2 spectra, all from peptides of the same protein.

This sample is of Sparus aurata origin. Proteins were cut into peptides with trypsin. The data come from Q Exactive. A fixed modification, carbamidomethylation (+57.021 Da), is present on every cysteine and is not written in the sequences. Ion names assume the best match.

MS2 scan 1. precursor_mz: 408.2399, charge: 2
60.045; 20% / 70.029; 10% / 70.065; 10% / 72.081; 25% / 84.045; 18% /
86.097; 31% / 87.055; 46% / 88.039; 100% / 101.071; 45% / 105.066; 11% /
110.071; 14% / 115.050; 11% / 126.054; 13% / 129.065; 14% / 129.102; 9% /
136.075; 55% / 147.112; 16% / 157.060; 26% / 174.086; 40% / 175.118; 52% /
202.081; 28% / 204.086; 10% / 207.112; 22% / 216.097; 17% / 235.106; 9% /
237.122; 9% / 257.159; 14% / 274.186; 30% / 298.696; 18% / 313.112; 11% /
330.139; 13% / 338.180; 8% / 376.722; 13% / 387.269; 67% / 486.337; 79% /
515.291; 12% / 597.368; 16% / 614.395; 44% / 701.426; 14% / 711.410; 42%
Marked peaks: 60.045 immonium S, 72.081 immonium V, 84.045 immonium Q-NH3, 86.097 immonium L/I, 87.055 a1+, 101.071 immonium Q, 174.086 a2+, 175.118 y1+, 202.081 b2+, 216.097 int(SQ), 257.159 y2-NH3+, 274.186 y2+, 313.112 b3-NH3+, 330.139 b3+, 387.269 y3+, 486.337 y4+, 597.368 y5-NH3+, 614.395 y5+, 701.426 y6+
Rank 1: NSQVIVR
ID confidence: 99%

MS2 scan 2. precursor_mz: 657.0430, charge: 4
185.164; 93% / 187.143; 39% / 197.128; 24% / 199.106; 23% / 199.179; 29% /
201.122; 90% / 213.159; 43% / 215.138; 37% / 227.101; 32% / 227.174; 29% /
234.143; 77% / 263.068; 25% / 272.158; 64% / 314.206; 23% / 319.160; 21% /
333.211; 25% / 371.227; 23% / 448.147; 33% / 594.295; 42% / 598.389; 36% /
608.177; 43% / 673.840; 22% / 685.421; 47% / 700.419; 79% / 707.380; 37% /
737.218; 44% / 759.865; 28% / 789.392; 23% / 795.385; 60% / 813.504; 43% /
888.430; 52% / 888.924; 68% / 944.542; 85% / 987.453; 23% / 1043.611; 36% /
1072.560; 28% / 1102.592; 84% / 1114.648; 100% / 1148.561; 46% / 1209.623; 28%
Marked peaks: 215.138 y4-NH3++, 234.143 y2+, 263.068 b2+, 333.211 y3+, 448.147 b4+, 608.177 b5+, 673.840 y12++, 737.218 b6+, 759.865 y14++, 795.385 y15++, 888.430 y16++, 888.924 y16++ 13C, 1072.560 y10+, 1209.623 y11+
Rank 1: M(ox)DANCEIWAGDHHTSFSGFLVSK
ID confidence: 99%

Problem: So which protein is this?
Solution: Complement C1q-like protein 4 (LOC115589657, A0A671VUV6).

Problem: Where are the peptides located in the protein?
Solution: NSQVIVR (108-114), MDANCEIWAGDHHTSFSGFLVSK (146-168).

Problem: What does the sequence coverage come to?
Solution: 30 of 170 residues covered (18%).